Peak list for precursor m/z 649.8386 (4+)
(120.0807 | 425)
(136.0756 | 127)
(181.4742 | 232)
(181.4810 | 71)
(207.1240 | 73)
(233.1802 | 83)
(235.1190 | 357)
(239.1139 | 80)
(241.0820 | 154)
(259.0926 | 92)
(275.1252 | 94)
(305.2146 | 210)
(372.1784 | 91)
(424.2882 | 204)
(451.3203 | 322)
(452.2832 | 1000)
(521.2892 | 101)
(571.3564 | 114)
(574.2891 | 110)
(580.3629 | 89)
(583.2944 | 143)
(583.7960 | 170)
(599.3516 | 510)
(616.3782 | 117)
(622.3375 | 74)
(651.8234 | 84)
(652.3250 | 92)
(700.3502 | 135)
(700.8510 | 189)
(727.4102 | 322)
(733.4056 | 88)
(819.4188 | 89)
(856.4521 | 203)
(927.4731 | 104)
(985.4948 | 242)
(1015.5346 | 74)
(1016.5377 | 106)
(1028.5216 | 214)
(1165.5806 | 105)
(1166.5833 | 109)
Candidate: [TMTpro]-FFQEEVIPHHTEW[Dioxidation]EK[TMTpro]
Conf.: highly likely
Share of listed intensity explained: 84%
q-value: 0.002
Protein: Long-chain specific acyl-CoA dehydrogenase, mitochondrial (Acadl, P51174)
Location: 67-81
Precursor neutral mass: 2595.325 Da
Peak labels: {"b1": 452.2832, "b2": 599.3516, "imm. F": 120.0807, "int. PH": 235.1190, "y1": 451.3203, "b3": 727.4102, "b5": 985.4948, "y5": 1028.5216, "whole tag": 305.2146, "a1": 424.2882, "b4": 856.4521, "y8++ isotope": 700.8510, "y6++ isotope": 583.7960, "int. EE-H2O": 241.0820, "y6++": 583.2944, "y8++": 700.3502, "a2": 571.3564, "y6-H2O++": 574.2891, "y6 isotope": 1166.5833, "y6": 1165.5806, "y4": 927.4731, "int. HH": 275.1252, "y7++ isotope": 652.3250, "int. EE": 259.0926, "int. PHH": 372.1784, "y2": 580.3629, "y7++": 651.8234, "int. HT": 239.1139, "int. PH-CO": 207.1240}

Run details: Species in the dataset: Homo sapiens and Mus musculus. Sample conditions: run type: fraction series; material: hippocampus; tmt channels: wild type and Crbn knockout mice (4 each); fraction: 10. Proteolytic enzyme: trypsin. Instrument: Orbitrap Eclipse, HCD.